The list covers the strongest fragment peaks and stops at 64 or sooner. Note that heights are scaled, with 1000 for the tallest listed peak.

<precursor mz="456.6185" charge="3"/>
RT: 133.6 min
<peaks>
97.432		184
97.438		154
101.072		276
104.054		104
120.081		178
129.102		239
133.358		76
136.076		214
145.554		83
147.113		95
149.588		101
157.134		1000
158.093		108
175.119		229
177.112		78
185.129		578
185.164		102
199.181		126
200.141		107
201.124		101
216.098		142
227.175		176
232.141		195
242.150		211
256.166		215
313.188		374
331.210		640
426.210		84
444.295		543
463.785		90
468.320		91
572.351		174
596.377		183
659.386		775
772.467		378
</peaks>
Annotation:
y1	175.12
y2	232.14
y3	331.21
y4	444.30
y5	572.35
y6	659.39
y7	772.47
b2	185.13
b3	256.17
b6	596.38
y1-NH3	158.09
a2	157.13
int LS	201.12
int SQ	216.10
int LQ	242.15
int ALQ	313.19
Q immonium	101.07
Proposed peptide: ALALQVLSQIVGR
P(correct): 0.99
Alternatives: none in contention
Mods: none | Chemical formula: C61H110N18O17 | Matched intensity: 73% | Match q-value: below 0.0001

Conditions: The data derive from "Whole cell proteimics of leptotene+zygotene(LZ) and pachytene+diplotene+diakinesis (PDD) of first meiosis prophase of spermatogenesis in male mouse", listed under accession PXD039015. The sample was taken from Mus musculus. The protein sample was treated with trypsin for digestion. Fragmentation by HCD; spectra measured on Q Exactive Plus.